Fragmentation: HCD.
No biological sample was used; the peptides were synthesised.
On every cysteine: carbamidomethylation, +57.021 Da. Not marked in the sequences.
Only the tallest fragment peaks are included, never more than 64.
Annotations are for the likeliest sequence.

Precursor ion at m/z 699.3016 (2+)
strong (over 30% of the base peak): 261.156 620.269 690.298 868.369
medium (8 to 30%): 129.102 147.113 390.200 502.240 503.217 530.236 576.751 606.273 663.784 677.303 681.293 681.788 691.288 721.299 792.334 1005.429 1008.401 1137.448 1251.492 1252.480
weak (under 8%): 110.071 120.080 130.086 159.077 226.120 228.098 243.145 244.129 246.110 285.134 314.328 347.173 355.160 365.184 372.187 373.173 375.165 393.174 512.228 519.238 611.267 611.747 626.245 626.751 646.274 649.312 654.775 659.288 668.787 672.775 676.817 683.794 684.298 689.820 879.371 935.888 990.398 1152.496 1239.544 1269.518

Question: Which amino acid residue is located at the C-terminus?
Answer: Lysine, i.e. K.

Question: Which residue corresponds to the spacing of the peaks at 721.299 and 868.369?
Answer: Between the peaks lies a gap of 147.070, matching phenylalanine (F), for which the residue mass is 147.068.

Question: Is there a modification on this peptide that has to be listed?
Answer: Nope.

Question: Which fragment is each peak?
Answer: 110.071 imm(H) | 120.080 imm(F) | 129.102 y1-H2O+ | 130.086 y1-NH3+ | 147.113 y1+ | 159.077 b2+ | 228.098 b3-H2O+ | 243.145 y2-H2O+ | 244.129 y2-NH3+ | 246.110 b3+ | 261.156 y2+ | 285.134 internal FH | 365.184 a4+ | 372.187 y3-H2O+ | 373.173 y3-NH3+ | 375.165 b4-H2O+ | 390.200 y3+ | 393.174 b4+ | 502.240 a5+ | 503.217 y8++ | 512.228 b5-H2O+ | 519.238 y4+ | 530.236 b5+ | 576.751 y9++ | 606.273 y5+ | 611.267 y10-H2O++ | 620.269 y10++ | 626.245 b11++ | 626.751 b11++ M+1 | 649.312 a6+ | 654.775 y11-H2O++ | 659.288 b6-H2O+ | 663.784 y11++ | 677.303 b6+ | 690.298 parent-H2O++ | 721.299 y6+ | 792.334 b7+ | 868.369 y7+ | 879.371 b8+ | 990.398 b9-H2O+ | 1005.429 y8+ | 1008.401 b9+ | 1137.448 b10+ | 1152.496 y9+ | 1251.492 b11+

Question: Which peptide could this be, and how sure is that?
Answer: ASSFHFDSEENK
Probability correct: 99%

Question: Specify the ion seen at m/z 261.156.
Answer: m/z 261.156 is identified as y2+, representing the last 2 residues (NK), charge 1+.

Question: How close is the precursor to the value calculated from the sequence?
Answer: The calculated m/z equals 699.3020; accordingly, the error equals -0.6 ppm.

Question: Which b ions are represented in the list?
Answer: b2, b3, b4, b5, b6, b7, b8, b9, b10 and b11.